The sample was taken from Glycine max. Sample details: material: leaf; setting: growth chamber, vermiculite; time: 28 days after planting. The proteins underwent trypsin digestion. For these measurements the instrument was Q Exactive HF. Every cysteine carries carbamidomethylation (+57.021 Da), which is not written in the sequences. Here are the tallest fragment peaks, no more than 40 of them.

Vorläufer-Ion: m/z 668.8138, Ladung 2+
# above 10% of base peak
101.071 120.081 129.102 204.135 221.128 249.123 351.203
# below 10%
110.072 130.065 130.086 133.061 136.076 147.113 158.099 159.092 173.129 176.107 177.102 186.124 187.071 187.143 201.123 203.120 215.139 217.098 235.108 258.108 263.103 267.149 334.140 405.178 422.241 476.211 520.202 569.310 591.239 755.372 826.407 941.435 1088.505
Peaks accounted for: 147.113 y1 | 204.135 y2 | 351.203 y3 | 422.241 y4 | 569.310 y5 | 755.372 y7 | 826.407 y8 | 941.435 y9 | 1088.505 y10 | 249.123 b2 | 129.102 y1-H2O | 130.086 y1-NH3 | 186.124 y2-H2O | 221.128 a2 | 187.071 internal DA | 235.108 internal FD-CO | 258.108 internal AGE | 263.103 internal FD | 334.140 internal FDA | 405.178 internal AGEF | 120.081 F immonium
Top candidate: TFFDAGEFAFGK
Confidence: almost certain
Mods: none; Elemental formula: C65H85N13O18; Intensity explained: 79%; Protein match: Amine oxidase (LOC100819571, I1J635); Position in protein: 320-331; Protein's organism: Glycine max; Observed mass: 1335.613 Da